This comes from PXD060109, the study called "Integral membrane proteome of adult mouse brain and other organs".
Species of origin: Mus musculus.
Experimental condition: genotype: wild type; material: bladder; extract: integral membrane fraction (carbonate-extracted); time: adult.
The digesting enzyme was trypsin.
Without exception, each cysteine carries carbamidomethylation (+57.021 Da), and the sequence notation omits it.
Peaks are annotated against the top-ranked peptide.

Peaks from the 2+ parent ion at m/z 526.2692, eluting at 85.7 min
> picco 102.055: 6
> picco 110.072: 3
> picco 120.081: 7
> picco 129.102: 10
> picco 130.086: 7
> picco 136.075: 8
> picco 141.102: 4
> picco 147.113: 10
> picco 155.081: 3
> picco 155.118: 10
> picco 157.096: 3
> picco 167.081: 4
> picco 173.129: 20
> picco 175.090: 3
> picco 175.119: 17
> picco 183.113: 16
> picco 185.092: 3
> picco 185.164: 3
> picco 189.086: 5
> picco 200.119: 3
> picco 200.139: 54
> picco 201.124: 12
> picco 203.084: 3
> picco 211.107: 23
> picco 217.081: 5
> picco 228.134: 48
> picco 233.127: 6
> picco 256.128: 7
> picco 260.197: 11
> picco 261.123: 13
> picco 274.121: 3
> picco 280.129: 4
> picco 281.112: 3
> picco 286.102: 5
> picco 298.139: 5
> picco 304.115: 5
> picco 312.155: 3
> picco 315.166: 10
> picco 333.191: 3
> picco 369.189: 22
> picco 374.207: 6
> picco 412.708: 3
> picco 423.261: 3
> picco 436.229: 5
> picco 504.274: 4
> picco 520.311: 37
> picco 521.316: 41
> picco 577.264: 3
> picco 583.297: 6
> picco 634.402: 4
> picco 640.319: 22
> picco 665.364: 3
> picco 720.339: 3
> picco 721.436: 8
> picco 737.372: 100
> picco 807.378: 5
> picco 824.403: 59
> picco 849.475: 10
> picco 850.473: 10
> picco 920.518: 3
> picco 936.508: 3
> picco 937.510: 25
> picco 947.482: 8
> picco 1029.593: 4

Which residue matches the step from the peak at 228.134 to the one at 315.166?
Difference 87.032, in line with serine (S) (residue mass 87.032).

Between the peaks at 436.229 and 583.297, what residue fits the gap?
The gap comes to 147.068. The residue that fits is phenylalanine (F), residue mass 147.068.

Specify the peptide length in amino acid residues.
Residues: 9.

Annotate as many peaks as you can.
- 120.081: Imm-F
- 155.081: internal PG
- 157.096: internal SP-CO
- 167.081: internal SP-H2O
- 175.119: y1
- 185.092: internal SP
- 200.139: a2
- 211.107: b2-NH3
- 228.134: b2
- 298.139: b3-NH3
- 315.166: b3
- 369.189: y6 2+
- 412.708: y7 2+
- 436.229: y3
- 583.297: y4
- 640.319: y5
- 720.339: y6-NH3
- 737.372: y6
- 807.378: y7-NH3
- 824.403: y7

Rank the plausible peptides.
* NLSPGFNFR (0.99)
Probable co-eluting peptide: ISESIPYLK [z=2] - y1 147.113, b2 201.124, y2 260.197, y3 423.261, y4 520.311, y7 849.475, y8 936.508